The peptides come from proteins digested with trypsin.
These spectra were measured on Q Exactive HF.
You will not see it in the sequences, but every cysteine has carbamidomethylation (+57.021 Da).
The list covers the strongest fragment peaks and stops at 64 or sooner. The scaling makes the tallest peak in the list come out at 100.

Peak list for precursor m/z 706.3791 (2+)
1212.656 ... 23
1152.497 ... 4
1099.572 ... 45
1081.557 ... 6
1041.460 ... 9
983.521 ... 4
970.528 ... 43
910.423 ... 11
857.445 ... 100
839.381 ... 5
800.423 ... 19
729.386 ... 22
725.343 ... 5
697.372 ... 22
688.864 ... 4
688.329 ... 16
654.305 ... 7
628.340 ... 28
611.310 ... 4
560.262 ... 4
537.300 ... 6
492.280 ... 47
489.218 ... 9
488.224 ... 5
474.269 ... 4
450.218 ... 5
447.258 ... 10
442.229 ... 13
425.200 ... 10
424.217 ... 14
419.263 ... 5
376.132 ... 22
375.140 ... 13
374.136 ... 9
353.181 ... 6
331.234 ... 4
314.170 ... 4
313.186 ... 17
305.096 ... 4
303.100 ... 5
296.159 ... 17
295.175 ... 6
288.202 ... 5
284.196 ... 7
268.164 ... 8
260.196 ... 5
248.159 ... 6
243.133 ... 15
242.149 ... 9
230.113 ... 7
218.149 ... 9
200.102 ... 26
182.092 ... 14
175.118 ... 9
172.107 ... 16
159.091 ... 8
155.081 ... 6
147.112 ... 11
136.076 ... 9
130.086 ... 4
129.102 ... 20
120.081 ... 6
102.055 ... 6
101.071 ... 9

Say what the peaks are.
y1: 175.118
y5: 628.340
y6: 729.386
y7: 800.423
y8: 857.445
y9: 970.528
y10: 1099.572
y11: 1212.656
b2: 200.102
b3: 313.186
b4: 442.229
y5-NH3: 611.310
y10-H2O: 1081.557
b2-H2O: 182.092
b3-H2O: 295.175
b3-NH3: 296.159
b4-H2O: 424.217
b4-NH3: 425.200
b5-H2O: 537.300
a1: 101.071
a2: 172.107
precursor-H2O++: 697.372
int(GAT): 230.113
int(LGA): 242.149
int(IE): 243.133
int(AIE): 314.170
E immonium: 102.055

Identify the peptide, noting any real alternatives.
QAIELGATPVQER
Conf.: near certain, 99%
Other possibilities: -

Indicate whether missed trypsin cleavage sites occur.
No missed cleavages.